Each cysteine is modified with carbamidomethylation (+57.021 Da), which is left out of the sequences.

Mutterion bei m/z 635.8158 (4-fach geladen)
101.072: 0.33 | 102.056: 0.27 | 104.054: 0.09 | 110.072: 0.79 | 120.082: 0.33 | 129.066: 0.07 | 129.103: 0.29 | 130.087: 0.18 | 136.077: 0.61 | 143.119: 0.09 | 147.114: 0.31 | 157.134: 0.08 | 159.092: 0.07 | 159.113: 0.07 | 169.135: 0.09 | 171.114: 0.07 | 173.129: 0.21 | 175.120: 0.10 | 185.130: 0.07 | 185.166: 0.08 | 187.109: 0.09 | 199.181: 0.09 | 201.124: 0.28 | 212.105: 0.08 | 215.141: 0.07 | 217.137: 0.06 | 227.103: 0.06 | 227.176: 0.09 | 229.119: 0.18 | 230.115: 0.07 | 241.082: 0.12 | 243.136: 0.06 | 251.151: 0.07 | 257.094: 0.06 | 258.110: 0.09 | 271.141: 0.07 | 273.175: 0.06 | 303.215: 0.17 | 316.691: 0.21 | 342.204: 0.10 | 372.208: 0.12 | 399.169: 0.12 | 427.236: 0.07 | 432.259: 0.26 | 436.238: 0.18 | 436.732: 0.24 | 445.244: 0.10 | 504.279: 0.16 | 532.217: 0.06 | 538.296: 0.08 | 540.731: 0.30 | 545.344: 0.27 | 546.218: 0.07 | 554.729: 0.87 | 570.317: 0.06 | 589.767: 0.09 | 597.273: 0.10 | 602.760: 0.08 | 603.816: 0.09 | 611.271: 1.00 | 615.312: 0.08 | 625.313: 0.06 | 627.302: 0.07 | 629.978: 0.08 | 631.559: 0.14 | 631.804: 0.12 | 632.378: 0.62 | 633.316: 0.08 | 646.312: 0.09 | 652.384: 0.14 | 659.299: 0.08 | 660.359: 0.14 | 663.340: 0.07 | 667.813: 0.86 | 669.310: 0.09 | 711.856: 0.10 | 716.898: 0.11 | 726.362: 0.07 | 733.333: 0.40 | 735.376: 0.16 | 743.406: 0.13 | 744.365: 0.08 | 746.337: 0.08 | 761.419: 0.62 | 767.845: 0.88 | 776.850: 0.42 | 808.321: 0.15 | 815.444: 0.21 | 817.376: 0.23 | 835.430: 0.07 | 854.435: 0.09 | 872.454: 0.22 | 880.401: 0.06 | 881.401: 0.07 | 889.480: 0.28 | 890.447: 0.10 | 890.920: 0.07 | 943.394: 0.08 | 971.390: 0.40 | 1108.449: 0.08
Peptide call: [+43.0058]-YERDSNYHLLMSVQESLERK
Probability correct: 0.99
Monoisotopic mass: 2539.2125 Da
Precursor error: +8.5 ppm
Intensity explained: 75%
Bond coverage: 14 of 19
Species: Homo sapiens
Order not shown by the fragments: Y1-N6
Assignments:
101.07	Imm-Q
102.06	Imm-E
104.05	Imm-M
110.07	Imm-H
129.10	y1-18
130.09	y1-17
136.08	Imm-Y
147.11	y1
159.11	internal-SV-28
173.13	internal-SL-28
187.11	internal-SV
199.18	internal-LL-28
201.12	internal-SL
215.14	internal-LE-28
227.18	internal-LL
230.12	internal-QE-28
243.14	internal-LE
251.15	internal-HL
258.11	internal-QE
273.18	y4^2
303.22	y2
316.69	y5^2
372.21	y6-18^2
432.26	y3
436.24	y7-18^2
436.73	y7-17^2
445.24	y7^2
538.30	y9^2
545.34	y4
546.22	b8-17^2
554.73	b8^2
602.76	b9-17^2
603.82	y10^2
611.27	b9^2
631.56	prec-17^4
631.80	prec-17^4 M+1
632.38	y5
659.30	b10-17^2
660.36	y11^2
667.81	b10^2
716.90	y12^2
733.33	b11^2
743.41	y6-18
761.42	y6
767.85	b12-18^2
776.85	b12^2
808.32	b6
817.38	b13-18^2
872.45	y7-17
881.40	b14-18^2
889.48	y7
943.39	a7
971.39	b7
1108.45	b8

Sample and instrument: Biological source: Homo sapiens. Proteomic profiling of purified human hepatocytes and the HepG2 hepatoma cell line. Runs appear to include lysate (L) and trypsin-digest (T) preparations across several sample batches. Recorded for this sample: method: Q Exactive, LC-MS/MS. Digestion: trypsin. Fragmentation method: HCD.